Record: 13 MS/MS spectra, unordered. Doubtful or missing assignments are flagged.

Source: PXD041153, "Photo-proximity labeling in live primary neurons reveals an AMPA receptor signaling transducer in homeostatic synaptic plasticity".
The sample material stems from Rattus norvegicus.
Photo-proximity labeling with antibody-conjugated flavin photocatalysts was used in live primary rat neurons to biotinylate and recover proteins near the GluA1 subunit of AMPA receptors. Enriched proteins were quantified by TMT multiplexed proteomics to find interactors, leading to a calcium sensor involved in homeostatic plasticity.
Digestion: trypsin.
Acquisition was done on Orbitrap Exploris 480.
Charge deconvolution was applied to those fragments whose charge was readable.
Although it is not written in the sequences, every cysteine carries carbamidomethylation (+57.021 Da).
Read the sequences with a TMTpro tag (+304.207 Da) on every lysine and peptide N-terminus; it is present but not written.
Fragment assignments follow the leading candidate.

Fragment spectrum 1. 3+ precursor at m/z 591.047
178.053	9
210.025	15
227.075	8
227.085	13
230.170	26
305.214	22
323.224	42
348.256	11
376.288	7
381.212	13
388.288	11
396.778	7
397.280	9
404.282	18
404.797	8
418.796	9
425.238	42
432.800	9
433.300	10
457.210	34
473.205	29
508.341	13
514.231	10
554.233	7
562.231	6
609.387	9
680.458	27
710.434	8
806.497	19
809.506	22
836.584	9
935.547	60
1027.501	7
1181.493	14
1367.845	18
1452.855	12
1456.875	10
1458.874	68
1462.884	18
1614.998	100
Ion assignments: -
Best match: unassigned

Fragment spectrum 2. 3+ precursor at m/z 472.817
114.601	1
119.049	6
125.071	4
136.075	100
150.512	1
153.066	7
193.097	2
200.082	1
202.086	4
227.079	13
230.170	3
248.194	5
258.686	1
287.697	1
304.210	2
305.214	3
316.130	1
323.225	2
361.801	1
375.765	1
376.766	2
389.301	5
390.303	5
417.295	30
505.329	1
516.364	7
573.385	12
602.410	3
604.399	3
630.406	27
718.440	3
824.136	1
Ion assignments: -
Best match: no peptide assigned

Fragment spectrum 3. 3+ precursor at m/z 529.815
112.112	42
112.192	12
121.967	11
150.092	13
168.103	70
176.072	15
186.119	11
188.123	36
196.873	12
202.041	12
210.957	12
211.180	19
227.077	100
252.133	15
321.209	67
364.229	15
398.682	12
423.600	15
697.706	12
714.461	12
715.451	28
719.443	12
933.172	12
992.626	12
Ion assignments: -
Best match: no confident match

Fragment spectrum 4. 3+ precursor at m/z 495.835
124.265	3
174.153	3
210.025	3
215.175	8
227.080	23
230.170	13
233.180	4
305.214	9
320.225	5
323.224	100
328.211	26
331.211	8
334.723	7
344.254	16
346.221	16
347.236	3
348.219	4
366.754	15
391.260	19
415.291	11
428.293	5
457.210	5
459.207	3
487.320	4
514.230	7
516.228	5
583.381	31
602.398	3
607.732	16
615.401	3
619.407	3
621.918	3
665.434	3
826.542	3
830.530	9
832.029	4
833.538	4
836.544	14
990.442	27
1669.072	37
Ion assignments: -
Best match: unidentified

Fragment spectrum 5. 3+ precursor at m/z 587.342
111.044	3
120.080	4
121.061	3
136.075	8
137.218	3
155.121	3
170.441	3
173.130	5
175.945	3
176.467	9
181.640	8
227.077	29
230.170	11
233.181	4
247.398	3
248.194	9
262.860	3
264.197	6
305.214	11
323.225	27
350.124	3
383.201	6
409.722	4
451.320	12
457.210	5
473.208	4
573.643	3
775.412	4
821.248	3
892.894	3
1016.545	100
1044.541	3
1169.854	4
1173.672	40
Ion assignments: -
Best match: unidentified

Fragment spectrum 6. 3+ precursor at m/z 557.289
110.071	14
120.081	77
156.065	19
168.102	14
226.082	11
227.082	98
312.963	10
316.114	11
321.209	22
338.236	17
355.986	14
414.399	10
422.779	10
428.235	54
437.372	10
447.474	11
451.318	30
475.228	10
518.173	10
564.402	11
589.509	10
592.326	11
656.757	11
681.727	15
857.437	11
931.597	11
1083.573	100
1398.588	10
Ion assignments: -
Best match: none found

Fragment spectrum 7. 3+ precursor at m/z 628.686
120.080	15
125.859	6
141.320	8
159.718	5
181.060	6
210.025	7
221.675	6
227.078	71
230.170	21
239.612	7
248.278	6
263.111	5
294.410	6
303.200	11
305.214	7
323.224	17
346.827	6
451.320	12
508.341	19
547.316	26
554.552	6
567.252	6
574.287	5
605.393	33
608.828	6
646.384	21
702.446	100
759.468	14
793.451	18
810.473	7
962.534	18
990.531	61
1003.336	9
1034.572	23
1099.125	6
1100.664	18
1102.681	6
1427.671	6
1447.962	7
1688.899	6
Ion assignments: -
Best match: unassigned

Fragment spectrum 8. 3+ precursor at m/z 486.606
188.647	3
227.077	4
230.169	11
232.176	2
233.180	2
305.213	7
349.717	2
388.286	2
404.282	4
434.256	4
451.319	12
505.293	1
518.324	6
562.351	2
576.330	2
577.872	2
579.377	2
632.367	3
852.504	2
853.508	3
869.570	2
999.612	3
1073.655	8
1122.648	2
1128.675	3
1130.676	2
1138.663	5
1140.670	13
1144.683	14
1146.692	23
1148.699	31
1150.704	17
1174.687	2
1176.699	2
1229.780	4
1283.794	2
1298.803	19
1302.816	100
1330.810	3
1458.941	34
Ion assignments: [(451.319, "y1+"), (579.377, "y2+"), (404.282, "b1+"), (518.324, "b2+"), (632.367, "b3+"), (562.351, "y2-NH3+"), (305.213, "whole tag")]
Best match: VNNSCQK
Conf.: 75%
Close rivals: none close

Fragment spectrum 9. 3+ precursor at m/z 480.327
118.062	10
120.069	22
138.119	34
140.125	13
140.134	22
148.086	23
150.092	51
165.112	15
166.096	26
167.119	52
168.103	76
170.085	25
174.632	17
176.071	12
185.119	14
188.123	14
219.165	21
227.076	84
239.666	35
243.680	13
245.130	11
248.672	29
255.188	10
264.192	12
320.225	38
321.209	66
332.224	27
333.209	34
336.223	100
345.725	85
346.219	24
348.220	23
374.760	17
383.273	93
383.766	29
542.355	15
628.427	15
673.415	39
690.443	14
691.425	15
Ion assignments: -
Best match: none found

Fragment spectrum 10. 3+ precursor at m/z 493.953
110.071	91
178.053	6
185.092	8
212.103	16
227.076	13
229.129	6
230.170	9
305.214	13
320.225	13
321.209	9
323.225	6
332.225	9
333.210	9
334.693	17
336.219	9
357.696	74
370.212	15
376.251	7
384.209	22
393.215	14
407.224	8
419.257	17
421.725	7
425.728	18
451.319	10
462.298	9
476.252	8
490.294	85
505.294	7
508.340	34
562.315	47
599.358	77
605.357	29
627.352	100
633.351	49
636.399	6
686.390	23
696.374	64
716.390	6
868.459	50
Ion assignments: [(451.319, "y1+"), (508.340, "y2+"), (636.399, "y3+"), (376.251, "b1+"), (505.294, "b2+"), (562.315, "b3+"), (633.351, "b4+"), (605.357, "a4+"), (305.214, "whole tag")]
Best match: AEGAPNQGK
Conf.: 95%
Close rivals: none close
Formula: C51[13C]14H108N14[15N]4O20 | Order not shown by the fragments: P5-N6

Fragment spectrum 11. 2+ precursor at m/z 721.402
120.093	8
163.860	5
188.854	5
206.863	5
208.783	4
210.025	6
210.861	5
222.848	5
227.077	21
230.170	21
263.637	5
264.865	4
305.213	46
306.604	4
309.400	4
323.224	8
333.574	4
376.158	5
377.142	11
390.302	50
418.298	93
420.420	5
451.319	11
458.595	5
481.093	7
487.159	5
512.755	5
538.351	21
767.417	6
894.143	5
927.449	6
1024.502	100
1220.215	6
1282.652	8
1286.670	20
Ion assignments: [(451.319, "y1+"), (538.351, "y2+"), (767.417, "y4+"), (927.449, "y5+"), (1024.502, "y6+"), (512.755, "y6++"), (418.298, "b1+"), (390.302, "a1+"), (487.159, "int. PCND"), (305.213, "whole tag")]
Best match: IPCNDSK
Conf.: 75%
Close rivals: none close

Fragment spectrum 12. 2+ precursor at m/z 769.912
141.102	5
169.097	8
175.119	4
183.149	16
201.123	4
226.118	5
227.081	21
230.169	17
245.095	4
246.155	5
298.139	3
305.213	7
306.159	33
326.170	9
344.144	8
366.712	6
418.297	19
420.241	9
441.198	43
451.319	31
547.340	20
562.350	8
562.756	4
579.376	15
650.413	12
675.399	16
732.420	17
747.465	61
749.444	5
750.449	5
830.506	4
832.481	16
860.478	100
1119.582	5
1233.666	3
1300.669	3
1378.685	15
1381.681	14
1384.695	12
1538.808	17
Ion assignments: -
Best match: not identified

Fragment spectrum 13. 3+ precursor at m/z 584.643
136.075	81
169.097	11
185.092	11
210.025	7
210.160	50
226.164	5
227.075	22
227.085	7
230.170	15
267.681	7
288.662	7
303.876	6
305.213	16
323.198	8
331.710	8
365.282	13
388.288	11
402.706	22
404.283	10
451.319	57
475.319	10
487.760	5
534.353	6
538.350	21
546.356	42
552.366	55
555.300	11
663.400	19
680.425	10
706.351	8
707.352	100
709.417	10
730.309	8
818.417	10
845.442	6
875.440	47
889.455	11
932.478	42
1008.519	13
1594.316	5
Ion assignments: [(451.319, "y1+"), (226.164, "y1++"), (538.350, "y2+"), (404.283, "b1+"), (475.319, "b2+"), (546.356, "b3+"), (709.417, "b4+"), (136.075, "imm. Y"), (305.213, "whole tag")]
Best match: VAAYCEDTSK
Conf.: 75%
Close rivals: none close